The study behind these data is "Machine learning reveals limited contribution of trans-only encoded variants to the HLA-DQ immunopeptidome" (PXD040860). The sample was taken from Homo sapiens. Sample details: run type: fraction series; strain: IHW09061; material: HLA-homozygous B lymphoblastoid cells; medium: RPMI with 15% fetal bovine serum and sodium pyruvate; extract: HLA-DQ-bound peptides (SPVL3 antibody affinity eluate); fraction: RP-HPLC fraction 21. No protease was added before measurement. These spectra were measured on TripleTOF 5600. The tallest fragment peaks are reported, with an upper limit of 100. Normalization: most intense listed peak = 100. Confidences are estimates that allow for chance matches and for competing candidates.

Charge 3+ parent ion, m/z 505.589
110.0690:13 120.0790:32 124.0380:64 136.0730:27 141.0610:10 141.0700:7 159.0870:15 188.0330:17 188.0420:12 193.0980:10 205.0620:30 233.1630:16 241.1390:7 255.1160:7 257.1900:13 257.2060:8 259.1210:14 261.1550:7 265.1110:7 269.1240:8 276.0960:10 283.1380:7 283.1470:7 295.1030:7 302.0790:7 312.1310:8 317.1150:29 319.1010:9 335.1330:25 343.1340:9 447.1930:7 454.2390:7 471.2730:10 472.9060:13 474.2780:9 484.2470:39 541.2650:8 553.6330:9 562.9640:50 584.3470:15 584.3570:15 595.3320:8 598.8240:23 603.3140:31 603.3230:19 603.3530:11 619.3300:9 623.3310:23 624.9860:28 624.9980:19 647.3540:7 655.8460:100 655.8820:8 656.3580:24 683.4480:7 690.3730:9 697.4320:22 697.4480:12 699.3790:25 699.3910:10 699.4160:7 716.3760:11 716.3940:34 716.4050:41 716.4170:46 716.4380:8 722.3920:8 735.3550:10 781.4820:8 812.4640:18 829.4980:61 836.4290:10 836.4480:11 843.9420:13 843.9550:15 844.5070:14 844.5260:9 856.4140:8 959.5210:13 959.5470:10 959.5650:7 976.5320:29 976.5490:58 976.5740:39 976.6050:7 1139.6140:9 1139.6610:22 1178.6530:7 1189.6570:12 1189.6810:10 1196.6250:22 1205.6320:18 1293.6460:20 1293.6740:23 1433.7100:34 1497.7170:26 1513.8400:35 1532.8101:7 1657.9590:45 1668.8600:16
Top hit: GM[Oxidation]NGYFLIERGKN
Est. probability: 99%
Mods: oxidation on M2 | Calculated monoisotopic mass: 1513.7347 Da | Share of listed intensity explained: 36% | Cleavages seen: 9 of 12 | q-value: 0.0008 | Protein: Pro-cathepsin H (CTSH, P09668) | Protein positions: 308-320 | Precursor neutral mass: 1513.745 Da
Interpreted peaks: 261.1550: y2+, 474.2780: y4+, 603.3230: y5+, 716.4050: y6+, 829.4980: y7+, 976.5490: y8+, 1139.6140: y9+, 1196.6250: y10+, 598.8240: y10++, 655.8460: y11++, 205.0620: b2+, 319.1010: b3+, 699.3790: y6-NH3+, 812.4640: y7-NH3+, 959.5210: y8-NH3+, 1178.6530: y10-H2O+, 1293.6460: y11-NH3+, 302.0790: b3-NH3+, 312.1310: b4-CH4SO+, 735.3550: b7-CH4SO+, 484.2470: prec-CH4SO+++, 335.1330: int. NGY, 471.2730: int. ERGK, 120.0790: immonium F, 136.0730: immonium Y, 656.3580: y11++ isotope